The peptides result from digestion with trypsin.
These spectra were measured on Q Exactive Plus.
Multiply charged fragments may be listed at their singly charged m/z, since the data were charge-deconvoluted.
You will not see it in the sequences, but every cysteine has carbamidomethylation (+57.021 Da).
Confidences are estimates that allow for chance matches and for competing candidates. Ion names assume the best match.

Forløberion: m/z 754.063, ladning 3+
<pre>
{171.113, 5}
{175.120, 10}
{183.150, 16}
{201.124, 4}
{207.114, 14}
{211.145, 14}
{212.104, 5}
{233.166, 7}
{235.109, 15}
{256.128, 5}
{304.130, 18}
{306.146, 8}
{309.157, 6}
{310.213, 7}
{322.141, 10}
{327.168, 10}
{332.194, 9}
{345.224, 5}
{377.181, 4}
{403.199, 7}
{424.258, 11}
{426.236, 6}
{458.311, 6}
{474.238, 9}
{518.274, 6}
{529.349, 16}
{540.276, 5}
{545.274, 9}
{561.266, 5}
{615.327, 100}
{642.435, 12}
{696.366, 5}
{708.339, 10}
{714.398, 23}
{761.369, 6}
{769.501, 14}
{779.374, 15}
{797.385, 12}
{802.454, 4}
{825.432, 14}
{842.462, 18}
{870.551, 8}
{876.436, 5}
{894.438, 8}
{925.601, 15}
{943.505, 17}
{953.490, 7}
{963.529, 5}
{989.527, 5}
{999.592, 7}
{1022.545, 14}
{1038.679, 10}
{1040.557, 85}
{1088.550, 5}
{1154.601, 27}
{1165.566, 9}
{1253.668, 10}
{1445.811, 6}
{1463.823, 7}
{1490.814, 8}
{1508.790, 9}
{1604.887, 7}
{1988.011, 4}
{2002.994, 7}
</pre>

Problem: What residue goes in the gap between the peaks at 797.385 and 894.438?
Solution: It works out to 97.053, which fits proline (P) (residue mass 97.053).

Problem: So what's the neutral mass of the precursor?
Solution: The m/z less the proton mass (1.00728), all multiplied by 3, is 2259.167 Da.

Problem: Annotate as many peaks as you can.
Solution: y3+ +GQK (332.194) | y4+ +W (518.274) | y5+ +P (615.327) | y6+ +V (714.398) | y7+ +Q (842.462) | y8+ +T (943.505) | y9+ +P (1040.557) | y10+ +N (1154.601) | y11+ +V (1253.668) | b2+ +YA (235.109) | b3+ +S (322.141) | b8+ (797.385) | b9+ +P (894.438) | y7-NH3+ (825.432) | y9-H2O+ (1022.545) | b3-H2O+ (304.130) | b4-H2O+ (403.199) | b6-H2O+ (561.266) | b7-H2O+ (708.339) | b8-H2O+ (779.374) | b9-H2O+ (876.436) | a2+ (207.114) | int PI-CO (183.150) | int PI (211.145) | int NP (212.104) | int SAF (306.146) | int PTQ-H2O (309.157) | int PIV (310.213) | int PTQ (327.168) | int SAFA (377.181) | int PIVN (424.258) | int PTQV (426.236)

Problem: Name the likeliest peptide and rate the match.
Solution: YASVSAFAPIVNPTQVPWGQK
Estimated confidence: near certain
Runners-up: none close

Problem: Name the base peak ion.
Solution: The peak at m/z 615.327 is the ion y5+, which here means the last 5 residues (PWGQK), charge 1+.

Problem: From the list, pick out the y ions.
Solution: y3, y4, y5, y6, y7, y8, y9, y10 and y11.